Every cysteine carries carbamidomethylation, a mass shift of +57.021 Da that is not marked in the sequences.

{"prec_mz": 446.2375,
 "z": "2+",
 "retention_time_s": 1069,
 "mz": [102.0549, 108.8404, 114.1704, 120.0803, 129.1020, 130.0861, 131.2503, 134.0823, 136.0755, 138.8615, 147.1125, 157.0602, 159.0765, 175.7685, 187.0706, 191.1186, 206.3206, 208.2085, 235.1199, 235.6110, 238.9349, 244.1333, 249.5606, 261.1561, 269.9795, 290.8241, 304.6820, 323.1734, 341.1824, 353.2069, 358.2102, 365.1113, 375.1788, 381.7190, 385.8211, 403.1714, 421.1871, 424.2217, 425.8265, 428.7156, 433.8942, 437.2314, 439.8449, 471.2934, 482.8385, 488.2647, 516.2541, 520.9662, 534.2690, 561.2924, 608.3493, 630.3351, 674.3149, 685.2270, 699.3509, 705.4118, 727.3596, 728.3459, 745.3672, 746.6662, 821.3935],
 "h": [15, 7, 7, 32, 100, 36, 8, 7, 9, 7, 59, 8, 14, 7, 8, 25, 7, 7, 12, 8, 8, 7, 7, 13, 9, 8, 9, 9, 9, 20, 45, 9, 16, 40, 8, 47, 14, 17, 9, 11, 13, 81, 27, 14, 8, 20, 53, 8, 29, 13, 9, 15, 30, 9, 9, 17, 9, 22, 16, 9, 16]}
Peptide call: EGPHLPNK, 99%
Modifications: none | Precursor error: -0.6 ppm | Source protein: Calpastatin (CAST, P20810) | Protein positions: 16-23 | Taxon: Homo sapiens | Stretches of unproven order: none
Labelled peaks: 147.1125 (y1), 261.1561 (y2), 358.2102 (y3), 471.2934 (y4), 608.3493 (y5), 304.6820 (y5++), 705.4118 (y6), 353.2069 (y6++), 381.7190 (y7++), 187.0706 (b2), 421.1871 (b4), 534.2690 (b5), 745.3672 (b7), 129.1020 (y1-H2O), 130.0861 (y1-NH3), 244.1333 (y2-NH3), 341.1824 (y3-NH3), 403.1714 (b4-H2O), 516.2541 (b5-H2O), 727.3596 (b7-H2O), 728.3459 (b7-NH3), 102.0549 (a1), 159.0765 (a2), 437.2314 (parent-H2O++), 235.1199 (int(PH))

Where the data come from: The analysed material came from Homo sapiens. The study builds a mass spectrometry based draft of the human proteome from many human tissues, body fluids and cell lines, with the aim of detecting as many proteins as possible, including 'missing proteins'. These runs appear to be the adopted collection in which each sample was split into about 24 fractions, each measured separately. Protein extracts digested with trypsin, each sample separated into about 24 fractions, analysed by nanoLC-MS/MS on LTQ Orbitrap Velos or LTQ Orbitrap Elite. The method of fragmentation was HCD.